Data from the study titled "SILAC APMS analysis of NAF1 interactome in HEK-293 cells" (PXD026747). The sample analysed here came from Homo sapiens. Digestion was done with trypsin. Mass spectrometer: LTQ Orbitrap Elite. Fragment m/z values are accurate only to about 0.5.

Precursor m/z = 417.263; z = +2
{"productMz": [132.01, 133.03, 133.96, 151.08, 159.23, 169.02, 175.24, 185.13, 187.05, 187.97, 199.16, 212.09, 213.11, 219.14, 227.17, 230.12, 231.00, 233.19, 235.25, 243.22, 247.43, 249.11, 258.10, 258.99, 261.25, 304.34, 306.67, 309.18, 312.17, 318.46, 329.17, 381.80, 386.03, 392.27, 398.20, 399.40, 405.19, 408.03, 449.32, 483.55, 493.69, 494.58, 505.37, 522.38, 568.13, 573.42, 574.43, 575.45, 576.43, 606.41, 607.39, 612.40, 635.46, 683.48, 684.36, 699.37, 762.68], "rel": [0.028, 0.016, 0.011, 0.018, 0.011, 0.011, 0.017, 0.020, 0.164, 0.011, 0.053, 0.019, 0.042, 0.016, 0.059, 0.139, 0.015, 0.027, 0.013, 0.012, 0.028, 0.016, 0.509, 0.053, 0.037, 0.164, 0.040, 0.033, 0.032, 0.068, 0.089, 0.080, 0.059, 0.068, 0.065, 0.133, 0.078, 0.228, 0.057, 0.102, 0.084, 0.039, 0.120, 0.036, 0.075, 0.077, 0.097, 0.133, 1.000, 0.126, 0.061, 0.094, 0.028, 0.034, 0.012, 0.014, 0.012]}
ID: AWALLQK(+4)
Confidence: 0.98
Modified residues: a SILAC label on K7
Formula: C40H60[2H]4N10O9
Monoisotopic mass: 832.5109 Da
Intensity explained: 50%
Cleavages seen: 5 of 6
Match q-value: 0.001
Protein match: Bifunctional coenzyme A synthase (COASY, Q13057)
Observed mass: 832.511 Da
Ion assignments: 392.27 = y3, 505.37 = y4, 576.43 = y5, 381.80 = y6++, 258.10 = b2, 329.17 = b3, 683.48 = b6, 261.25 = y2-H2O, 312.17 = b3-NH3, 230.12 = a2, 408.03 = precursor-H2O++, 684.36 = b6 isotope